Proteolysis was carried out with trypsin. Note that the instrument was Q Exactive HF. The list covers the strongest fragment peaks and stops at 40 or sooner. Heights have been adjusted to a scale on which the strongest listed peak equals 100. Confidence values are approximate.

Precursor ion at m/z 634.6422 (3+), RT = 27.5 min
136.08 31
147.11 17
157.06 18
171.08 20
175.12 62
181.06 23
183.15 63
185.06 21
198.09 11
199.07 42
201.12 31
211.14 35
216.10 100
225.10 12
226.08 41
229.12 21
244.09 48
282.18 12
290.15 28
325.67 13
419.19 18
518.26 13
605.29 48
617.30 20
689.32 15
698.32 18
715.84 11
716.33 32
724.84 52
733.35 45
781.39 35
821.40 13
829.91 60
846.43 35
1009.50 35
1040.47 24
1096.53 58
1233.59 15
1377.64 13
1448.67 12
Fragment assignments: [(175.12, "y1"), (290.15, "y2"), (419.19, "y3"), (518.26, "y4"), (605.29, "y5"), (733.35, "y6"), (846.43, "y7"), (1009.50, "y8"), (1096.53, "y9"), (1233.59, "y10"), (617.30, "y10^2"), (1377.64, "y12"), (689.32, "y12^2"), (1448.67, "y13"), (724.84, "y13^2"), (781.39, "y14^2"), (829.91, "y15^2"), (244.09, "b2"), (715.84, "y13-H2O^2"), (821.40, "y15-NH3^2"), (226.08, "b2-H2O"), (216.10, "a2"), (183.15, "int(PL-CO)"), (201.12, "int(VE-CO)"), (211.14, "int(PL)"), (225.10, "int(SH)"), (229.12, "int(VE)"), (282.18, "int(PLA)"), (136.08, "immonium Y")]
Best hit: NEPLAGSHSYLQSVEDR (0.99)
Monoisotopic mass: 1900.8915 Da
Observed mass: 1900.905 Da